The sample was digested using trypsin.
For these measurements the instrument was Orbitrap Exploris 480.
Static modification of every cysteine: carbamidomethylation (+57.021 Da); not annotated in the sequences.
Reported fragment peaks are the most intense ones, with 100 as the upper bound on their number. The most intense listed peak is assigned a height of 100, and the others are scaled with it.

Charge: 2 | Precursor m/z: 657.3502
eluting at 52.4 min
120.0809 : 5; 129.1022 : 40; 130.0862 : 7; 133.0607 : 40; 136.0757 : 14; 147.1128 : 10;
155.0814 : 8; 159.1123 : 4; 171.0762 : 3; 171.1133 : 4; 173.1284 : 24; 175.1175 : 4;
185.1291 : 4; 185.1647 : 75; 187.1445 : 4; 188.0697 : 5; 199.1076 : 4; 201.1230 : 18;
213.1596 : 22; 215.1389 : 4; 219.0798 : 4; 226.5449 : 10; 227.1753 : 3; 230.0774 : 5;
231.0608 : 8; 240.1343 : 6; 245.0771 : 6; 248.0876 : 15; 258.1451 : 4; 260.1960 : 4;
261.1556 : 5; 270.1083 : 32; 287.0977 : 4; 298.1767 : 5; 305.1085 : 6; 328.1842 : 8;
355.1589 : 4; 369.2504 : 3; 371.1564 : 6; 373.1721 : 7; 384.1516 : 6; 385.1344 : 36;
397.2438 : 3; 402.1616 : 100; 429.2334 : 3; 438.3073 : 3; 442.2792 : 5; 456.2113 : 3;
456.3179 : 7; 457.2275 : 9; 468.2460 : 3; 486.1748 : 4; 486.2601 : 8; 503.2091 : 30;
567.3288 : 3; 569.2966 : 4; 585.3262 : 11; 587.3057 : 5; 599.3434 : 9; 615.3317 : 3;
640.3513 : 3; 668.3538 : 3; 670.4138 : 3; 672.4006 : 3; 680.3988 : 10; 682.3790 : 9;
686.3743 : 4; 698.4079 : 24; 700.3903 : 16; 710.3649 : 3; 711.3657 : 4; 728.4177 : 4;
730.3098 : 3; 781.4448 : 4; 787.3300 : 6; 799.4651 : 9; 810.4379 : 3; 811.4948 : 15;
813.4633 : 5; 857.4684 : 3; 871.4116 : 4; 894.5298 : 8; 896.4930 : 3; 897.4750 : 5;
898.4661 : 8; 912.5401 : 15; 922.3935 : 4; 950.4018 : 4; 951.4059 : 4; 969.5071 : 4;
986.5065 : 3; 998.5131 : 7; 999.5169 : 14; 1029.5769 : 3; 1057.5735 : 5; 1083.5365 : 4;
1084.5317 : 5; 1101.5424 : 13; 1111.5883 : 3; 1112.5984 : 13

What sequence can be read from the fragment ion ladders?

Precursor neutral mass is 1312.686 Da (m/z 657.3502, charge state 2+).

y series, reading in from the C-terminus, initial value water plus a proton (19.018):
y1 133.0607: +114.0429 = N
y2 248.0876: +115.0269 = D
y3 305.1085: +57.0209 = G
y4 402.1616: +97.0531 = P
y5 503.2091: +101.0475 = T
y ion 857.4684: +354.2593 = a gap that this step does not resolve
y ion 986.5065: +129.0381 = E
y ion 1101.5424: +115.0359 = D
Intact peptide (MH+) less the final y ion: 212.15 = a gap that may be L/I + V (this step gives no order)

b series read N-terminus first; origin at a proton (1.007):
b2 213.1596: +212.1523 = a gap that may be L/I + V (this step gives no order)
b3 328.1842: +115.0246 = D
b4 457.2275: +129.0433 = E
b5 585.3262: +128.0987 = K
b6 698.4079: +113.0817 = L/I
b7 811.4948: +113.0869 = L/I
b8 912.5401: +101.0453 = T

The steps fix [212.1523 Da]DEKLLTPGDN, where a mass stands for residues that they leave open. Mass does not tell L from I, so L stands for either.

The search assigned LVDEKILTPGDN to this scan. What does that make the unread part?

212.1523 = LV (calculated 212.152)
Calculated mass 1312.687 Da; observed 1312.686 Da.

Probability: 99%
Matched peaks:
133.0607 → y1
155.0814 → int. PG
171.1133 → int. TP-CO
185.1647 → a2
187.1445 → int. LT-CO
199.1076 → int. TP
213.1596 → b2
215.1389 → int. LT
227.1753 → int. IL
230.0774 → y2-H2O
231.0608 → y2-NH3
240.1343 → int. EK-H2O
245.0771 → int. DE
248.0876 → y2
258.1451 → int. EK
270.1083 → int. PGD
287.0977 → y3-H2O
305.1085 → y3
328.1842 → b3
355.1589 → int. DEK-H2O
371.1564 → int. TPGD
373.1721 → int. DEK
384.1516 → y4-H2O
385.1344 → y4-NH3
397.2438 → b7-H2O++
402.1616 → y4
429.2334 → a4
456.3179 → int. KILT
457.2275 → b4
503.2091 → y5
585.3262 → b5
670.4138 → a6
680.3988 → b6-H2O
698.4079 → b6
711.3657 → y7-H2O
811.4948 → b7
857.4684 → y8
894.5298 → b8-H2O
912.5401 → b8
986.5065 → y9
1083.5365 → y10-H2O
1084.5317 → y10-H2O 13C
1101.5424 → y10